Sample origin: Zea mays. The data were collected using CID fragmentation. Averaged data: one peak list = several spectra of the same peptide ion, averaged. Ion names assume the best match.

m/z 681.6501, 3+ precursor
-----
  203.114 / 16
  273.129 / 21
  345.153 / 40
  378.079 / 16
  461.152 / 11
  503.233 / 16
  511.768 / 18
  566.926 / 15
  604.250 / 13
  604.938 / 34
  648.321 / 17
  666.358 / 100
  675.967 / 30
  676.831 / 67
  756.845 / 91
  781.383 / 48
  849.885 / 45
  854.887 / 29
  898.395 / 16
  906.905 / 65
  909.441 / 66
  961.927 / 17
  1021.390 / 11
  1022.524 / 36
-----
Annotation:
666.358	y6
781.383	y7
909.441	y8
1022.524	y9
511.768	y9++
648.321	y11++
676.831	y12++
756.845	y13++
849.885	y14++
566.926	y14+++
906.905	y15++
604.938	y15+++
345.153	b3
1021.390	b8
898.395	y15-NH3++
675.967	precursor-NH3+++
378.079	internal-C[Carbamidomethyl]GC[Carbamidomethyl]
461.152	internal-NWC[Carbamidomethyl]
Proposed sequence: MVNWC[Carbamidomethyl]GC[Carbamidomethyl]IIQDPHSAVR
Assignment confidence: very strong
Molecular formula: C86H135N27O25S3; Explained intensity: 87%